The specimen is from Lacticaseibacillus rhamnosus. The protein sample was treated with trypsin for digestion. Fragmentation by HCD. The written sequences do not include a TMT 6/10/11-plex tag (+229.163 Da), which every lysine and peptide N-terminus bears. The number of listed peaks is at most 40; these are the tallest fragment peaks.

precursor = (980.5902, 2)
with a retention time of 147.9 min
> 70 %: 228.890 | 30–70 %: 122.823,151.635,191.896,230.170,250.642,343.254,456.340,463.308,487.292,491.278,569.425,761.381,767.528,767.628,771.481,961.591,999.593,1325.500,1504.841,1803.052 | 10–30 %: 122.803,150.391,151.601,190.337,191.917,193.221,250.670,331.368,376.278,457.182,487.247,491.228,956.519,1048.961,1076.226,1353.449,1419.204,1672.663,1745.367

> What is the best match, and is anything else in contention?
LILSDIDGTLLNSK (99%)

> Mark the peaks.
456.34: b2
230.17: intact tag
961.59: y7
343.25: b1
569.43: b3
463.31: y2
999.59: b7
771.48: b5
1504.84: y12
376.28: y1

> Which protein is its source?
HAD family hydrolase (BWR10_04980, A0AAC9LVA9), residues 5 to 18; it is shared, with other genes numbering 3.

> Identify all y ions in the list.
y1, y2, y7 and y12.

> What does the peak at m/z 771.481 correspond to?
The ion observed at m/z 771.481 is b5. It represents the first 5 residues (LILSD), charge 1+.